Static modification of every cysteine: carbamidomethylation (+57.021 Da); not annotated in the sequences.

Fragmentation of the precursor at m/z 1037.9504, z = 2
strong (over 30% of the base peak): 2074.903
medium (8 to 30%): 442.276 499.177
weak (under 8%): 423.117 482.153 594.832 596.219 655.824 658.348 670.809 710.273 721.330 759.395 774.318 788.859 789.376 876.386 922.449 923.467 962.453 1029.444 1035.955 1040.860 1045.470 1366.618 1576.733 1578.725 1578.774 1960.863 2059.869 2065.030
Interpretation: NPDGDPGGPWCYTTDPAVR
Match confidence: 90%
Alternative assignments: none in contention
Molecular formula: C89H127N25O31S
Theoretical neutral mass: 2073.8851 Da
Precursor error: +0.6 ppm
Explained intensity: 23%
Cleavages seen: 7 of 18
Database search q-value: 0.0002
Species: Homo sapiens
Observed mass: 2073.886 Da
Order not fixed by the main ion series: P2-D5, P6-G8, P9-C11, T14-D15, P16-R19
Annotation: y4+ (442.28); b5-NH3+ (482.15); b5+ (499.18); y6+ (658.35); b8+ (710.27); y7+ (759.40); y14++ (788.86); y8+ (922.45); precursor-NH3++ (1029.44); y14+ (1576.73); y18+ (1960.86)

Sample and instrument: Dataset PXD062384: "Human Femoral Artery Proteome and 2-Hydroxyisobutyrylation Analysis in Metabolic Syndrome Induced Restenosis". Organism: Homo sapiens. Peptides were generated by digestion with trypsin. Instrument used: timsTOF Pro. The peak lists were processed by MaxQuant, which moves fragments of known charge to their 1+ m/z.